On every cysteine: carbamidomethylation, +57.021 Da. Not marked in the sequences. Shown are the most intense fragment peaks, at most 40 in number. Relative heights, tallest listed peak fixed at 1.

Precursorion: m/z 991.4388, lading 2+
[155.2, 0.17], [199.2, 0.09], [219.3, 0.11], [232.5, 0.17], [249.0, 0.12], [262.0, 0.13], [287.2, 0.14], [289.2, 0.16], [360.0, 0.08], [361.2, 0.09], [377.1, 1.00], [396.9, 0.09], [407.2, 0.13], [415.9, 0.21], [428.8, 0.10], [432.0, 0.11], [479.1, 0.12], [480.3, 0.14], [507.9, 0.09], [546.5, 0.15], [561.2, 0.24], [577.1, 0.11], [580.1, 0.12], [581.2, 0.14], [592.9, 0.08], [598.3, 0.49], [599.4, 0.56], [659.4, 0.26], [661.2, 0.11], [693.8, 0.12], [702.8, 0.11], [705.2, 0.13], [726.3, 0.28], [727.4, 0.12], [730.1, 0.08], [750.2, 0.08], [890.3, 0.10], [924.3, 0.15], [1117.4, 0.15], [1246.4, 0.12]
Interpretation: TCDMATGQCACKPGVIGR
Confidence: very strong
PTMs: only the fixed ones
Chemical formula: C77H132N26O27S4
Theoretical neutral mass: 1980.8638 Da
Precursor mass error: -0.4 ppm
Residues the ladder does not order: T1-C2, A5-Q8, C9-C11, P13-R18
Explained peaks:
b2 262.0
b3 377.1
b4 507.9
b5-H2O 561.2
y6-NH3 581.2
y6 598.3
y7 726.3
y7 isotope 727.4
y10 1117.4

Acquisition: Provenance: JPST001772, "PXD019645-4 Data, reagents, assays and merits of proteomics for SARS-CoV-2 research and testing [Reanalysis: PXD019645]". Cleavage enzyme: trypsin. The mass spectrometer was Orbitrap Fusion Lumos. Low-resolution MS/MS; allow 0.5 m/z on fragment masses.